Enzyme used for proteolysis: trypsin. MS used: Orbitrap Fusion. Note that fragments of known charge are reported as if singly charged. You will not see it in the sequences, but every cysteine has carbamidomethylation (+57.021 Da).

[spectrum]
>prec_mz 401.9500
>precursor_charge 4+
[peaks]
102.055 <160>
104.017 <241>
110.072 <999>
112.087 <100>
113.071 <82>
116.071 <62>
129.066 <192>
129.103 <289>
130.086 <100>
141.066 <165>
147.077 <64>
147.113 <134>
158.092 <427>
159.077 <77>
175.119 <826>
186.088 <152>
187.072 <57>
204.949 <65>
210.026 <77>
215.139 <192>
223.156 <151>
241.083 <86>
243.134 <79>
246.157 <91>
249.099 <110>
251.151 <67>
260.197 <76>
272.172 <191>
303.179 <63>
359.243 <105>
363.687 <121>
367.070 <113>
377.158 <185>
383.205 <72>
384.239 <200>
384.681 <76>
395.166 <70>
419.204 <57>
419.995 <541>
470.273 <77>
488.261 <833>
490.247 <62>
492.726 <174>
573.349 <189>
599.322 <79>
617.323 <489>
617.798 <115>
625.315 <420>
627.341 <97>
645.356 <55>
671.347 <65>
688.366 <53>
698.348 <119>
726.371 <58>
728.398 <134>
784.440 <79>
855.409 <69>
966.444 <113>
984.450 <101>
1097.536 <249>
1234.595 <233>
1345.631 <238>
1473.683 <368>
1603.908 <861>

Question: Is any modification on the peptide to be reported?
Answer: No reportable modification.

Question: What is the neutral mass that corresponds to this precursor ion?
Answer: 1603.771 Da, calculated as (m/z − 1.00728) × 4.

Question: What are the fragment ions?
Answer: 175.119 -> y1, 303.179 -> y2, 488.261 -> y4, 625.315 -> y5, 726.371 -> y6, 363.687 -> y6^2+, 855.409 -> y7, 984.450 -> y8, 492.726 -> y8^2+, 1097.536 -> y9, 1234.595 -> y10, 617.798 -> y10^2+, 243.134 -> b2, 158.092 -> y1-17, 419.204 -> y7-18^2+, 966.444 -> y8-18, 1345.631 -> y11-17, 1473.683 -> y12-18, 490.247 -> b4-18, 215.139 -> a2, 186.088 -> int(GQ), 223.156 -> int(HI-28), 251.151 -> int(HI), 377.158 -> int(EQH-18), 395.166 -> int(EQH), 102.055 -> Imm-E, 110.072 -> Imm-H, 112.087 -> Imm-R-17

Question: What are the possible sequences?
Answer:
  IEQHIEETHGQQR (prob. 99%)

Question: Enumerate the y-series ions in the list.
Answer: y1, y2, y4, y5, y6, y7, y8, y9 and y10.

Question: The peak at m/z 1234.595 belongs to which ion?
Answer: The peak at m/z 1234.595 is assigned to y10, which represents the last 10 residues (HIEETHGQQR), charge 1+.

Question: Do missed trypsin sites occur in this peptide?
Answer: No missed cleavages.

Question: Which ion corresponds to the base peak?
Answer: The signal at m/z 110.072 is annotated Imm-H: the immonium ion of histidine.